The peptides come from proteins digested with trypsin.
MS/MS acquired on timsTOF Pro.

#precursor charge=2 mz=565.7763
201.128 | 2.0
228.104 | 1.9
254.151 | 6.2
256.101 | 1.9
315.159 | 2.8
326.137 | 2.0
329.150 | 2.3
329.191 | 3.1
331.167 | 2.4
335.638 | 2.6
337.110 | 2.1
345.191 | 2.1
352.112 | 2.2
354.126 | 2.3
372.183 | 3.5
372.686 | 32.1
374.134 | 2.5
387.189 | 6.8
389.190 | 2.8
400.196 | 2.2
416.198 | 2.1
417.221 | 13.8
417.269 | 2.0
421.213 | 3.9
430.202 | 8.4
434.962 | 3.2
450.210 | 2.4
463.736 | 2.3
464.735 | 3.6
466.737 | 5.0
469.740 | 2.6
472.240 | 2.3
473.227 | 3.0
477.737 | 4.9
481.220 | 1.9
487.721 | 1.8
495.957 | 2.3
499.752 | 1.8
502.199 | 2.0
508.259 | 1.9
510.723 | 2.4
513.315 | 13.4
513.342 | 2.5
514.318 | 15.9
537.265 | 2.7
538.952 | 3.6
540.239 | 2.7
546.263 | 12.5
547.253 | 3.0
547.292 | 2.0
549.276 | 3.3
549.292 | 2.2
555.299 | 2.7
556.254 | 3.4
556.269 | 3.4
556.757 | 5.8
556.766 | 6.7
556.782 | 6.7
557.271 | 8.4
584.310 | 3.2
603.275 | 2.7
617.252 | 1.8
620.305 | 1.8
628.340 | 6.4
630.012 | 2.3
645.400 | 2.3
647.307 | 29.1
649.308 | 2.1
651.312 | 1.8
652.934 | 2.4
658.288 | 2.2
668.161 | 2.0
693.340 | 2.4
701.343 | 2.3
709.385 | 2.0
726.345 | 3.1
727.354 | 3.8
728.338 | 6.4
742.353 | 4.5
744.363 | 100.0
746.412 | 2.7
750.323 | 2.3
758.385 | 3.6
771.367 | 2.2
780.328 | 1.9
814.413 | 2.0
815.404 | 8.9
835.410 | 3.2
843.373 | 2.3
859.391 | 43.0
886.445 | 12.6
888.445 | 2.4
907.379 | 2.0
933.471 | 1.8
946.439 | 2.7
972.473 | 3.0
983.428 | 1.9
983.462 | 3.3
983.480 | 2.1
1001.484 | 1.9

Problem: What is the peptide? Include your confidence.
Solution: GTIDPTEANGR 0.99

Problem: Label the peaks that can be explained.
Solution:
744.363,y7
859.391,y8
372.686,y7++
647.307,y6
417.221,y4
546.263,y5
430.202,y8++
557.271,precursor-H2O++ isotope
387.189,b4
556.766,precursor-H2O++
254.151,b3-H2O
477.737,y9-H2O++
726.345,y7-H2O
972.473,y9
537.265,y10++
400.196,y4-NH3

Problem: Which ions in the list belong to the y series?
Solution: y4, y5, y6, y7, y8, y9 and y10.